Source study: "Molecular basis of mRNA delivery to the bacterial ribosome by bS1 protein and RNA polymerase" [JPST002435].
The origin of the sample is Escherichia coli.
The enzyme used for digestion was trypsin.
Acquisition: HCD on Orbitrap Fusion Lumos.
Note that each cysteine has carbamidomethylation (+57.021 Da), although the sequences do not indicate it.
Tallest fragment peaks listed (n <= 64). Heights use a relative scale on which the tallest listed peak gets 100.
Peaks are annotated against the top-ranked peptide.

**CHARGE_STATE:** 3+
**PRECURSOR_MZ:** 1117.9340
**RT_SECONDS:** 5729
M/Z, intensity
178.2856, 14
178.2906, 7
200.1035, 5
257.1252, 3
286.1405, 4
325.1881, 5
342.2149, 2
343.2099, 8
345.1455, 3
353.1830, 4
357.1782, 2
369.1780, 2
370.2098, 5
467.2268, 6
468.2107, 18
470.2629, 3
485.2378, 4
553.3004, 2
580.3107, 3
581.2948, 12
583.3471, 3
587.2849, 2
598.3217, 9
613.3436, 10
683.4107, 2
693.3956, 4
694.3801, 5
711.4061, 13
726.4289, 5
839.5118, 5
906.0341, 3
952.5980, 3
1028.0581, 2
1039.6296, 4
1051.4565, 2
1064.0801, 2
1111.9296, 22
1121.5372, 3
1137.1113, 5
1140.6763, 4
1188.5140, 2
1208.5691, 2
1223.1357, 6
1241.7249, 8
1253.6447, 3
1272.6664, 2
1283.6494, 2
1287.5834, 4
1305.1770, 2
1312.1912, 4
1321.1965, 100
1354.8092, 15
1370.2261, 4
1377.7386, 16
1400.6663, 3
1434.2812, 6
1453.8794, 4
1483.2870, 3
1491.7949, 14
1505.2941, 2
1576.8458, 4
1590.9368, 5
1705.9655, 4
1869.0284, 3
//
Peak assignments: {"1321.1965": "y24^2", "1111.9296": "p-18^3", "468.2107": "b5-17", "1377.7386": "y25^2", "1354.8092": "y13", "1491.7949": "y27^2", "711.4061": "b7", "581.2948": "b6-17", "613.3436": "y6", "598.3217": "b6", "1241.7249": "y12", "343.2099": "y3", "1434.2812": "y26^2", "1223.1357": "y22^2", "467.2268": "b5-18", "1590.9368": "y15", "200.1035": "b2", "694.3801": "b7-17", "839.5118": "y8", "726.4289": "y7", "1137.1113": "y20^2", "370.2098": "b4", "693.3956": "b7-18", "1453.8794": "y14", "1705.9655": "y16", "1039.6296": "y10", "353.1830": "b4-17", "1370.2261": "b25^2", "1576.8458": "y29^2", "1140.6763": "y11", "286.1405": "GID internal", "1312.1912": "y24-18^2", "485.2378": "b5", "580.3107": "b6-18", "257.1252": "b3", "1869.0284": "y17", "952.5980": "y9", "1483.2870": "y27-17^2", "342.2149": "a4", "683.4107": "a7", "369.1780": "PVGD internal", "357.1782": "AGID internal", "1505.2941": "b28^2", "587.2849": "PVGDFA internal", "1028.0581": "y18^2", "1305.1770": "b24-17^2", "1272.6664": "y23^2"}
Potential peptides:
1) QAGIDLLPVGDFAWYDHVLTTSLLLGNVPAR: near certain
Formula: C155H239N39O44
Theoretical neutral mass: 3350.7663 Da
Error: +4.1 ppm
Bonds covered: 23 of 30
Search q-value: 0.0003
From protein: 5-methyltetrahydropteroyltriglutamate--homocysteine methyltransferase (metE, Q8X8L5)